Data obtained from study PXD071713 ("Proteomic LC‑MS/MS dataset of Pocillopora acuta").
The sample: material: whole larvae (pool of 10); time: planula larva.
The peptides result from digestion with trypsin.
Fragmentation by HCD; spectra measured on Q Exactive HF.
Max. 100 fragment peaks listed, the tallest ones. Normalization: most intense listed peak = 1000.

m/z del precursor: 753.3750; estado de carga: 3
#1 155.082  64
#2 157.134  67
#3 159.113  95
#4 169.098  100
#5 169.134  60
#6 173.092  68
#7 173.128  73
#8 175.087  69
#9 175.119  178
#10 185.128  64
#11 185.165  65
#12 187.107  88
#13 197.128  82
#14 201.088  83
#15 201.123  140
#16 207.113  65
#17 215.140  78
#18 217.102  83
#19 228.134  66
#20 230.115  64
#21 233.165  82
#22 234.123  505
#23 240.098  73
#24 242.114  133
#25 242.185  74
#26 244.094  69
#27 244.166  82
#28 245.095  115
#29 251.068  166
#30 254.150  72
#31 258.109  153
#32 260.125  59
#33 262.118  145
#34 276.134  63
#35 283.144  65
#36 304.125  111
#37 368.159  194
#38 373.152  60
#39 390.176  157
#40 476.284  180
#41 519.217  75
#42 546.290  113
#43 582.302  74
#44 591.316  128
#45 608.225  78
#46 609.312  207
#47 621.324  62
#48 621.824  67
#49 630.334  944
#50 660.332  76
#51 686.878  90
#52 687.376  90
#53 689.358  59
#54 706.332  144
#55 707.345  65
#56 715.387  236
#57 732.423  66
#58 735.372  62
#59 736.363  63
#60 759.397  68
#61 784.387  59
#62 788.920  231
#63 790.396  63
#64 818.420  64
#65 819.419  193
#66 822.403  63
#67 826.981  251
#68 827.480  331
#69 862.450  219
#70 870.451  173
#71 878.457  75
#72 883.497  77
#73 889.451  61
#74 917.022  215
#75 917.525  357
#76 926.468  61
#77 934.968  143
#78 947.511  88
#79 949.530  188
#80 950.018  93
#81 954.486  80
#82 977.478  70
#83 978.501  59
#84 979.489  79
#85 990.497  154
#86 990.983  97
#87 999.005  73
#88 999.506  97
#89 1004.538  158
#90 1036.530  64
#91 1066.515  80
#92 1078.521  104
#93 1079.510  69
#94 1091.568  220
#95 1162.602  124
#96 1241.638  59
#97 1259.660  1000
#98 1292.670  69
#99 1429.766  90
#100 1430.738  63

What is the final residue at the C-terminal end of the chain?
Residue: arginine (R).

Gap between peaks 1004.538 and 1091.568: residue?
Between the peaks lies a gap of 87.030, matching serine (S), for which the residue mass is 87.032.

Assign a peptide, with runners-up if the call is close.
1) NFQEYFGLPASGKLDDSTIR	99%

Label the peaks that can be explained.
169.10 = internal-PA, 175.12 = y(1), 197.13 = internal-TI-H2O, 215.14 = internal-TI, 230.12 = internal-QE-CO, 234.12 = a(2), 240.10 = internal-QE-H2O, 242.19 = internal-KL, 245.10 = b(2)-NH3, 258.11 = internal-QE, 262.12 = b(2), 276.13 = internal-FQ, 368.16 = internal-YFG, 373.15 = b(3)-NH3, 390.18 = b(3), 476.28 = y(4), 519.22 = b(4), 546.29 = y(10) 2+, 591.32 = y(5), 621.32 = y(12)-H2O 2+, 621.82 = y(12)-NH3 2+, 630.33 = y(12) 2+, 686.88 = y(13) 2+, 687.38 = y(13) 2+ iso1, 706.33 = y(6), 715.39 = y(14) 2+, 788.92 = y(15) 2+, 819.42 = y(7), 870.45 = y(16) 2+, 926.47 = y(17)-NH3 2+, 934.97 = y(17) 2+, 947.51 = y(8), 990.50 = y(18)-NH3 2+, 999.01 = y(18) 2+, 999.51 = y(18) 2+ iso1, 1004.54 = y(9), 1091.57 = y(10), 1162.60 = y(11), 1241.64 = y(12)-H2O, 1259.66 = y(12), 1429.77 = y(14)

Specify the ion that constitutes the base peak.
m/z 1259.660 corresponds to y(12), i.e. the last 12 residues (PASGKLDDSTIR), charge 1+.

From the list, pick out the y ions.
y1, y4, y5, y6, y7, y8, y9, y10, y11, y12, y13, y14, y15, y16, y17 and y18.

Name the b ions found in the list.
b2, b3 and b4.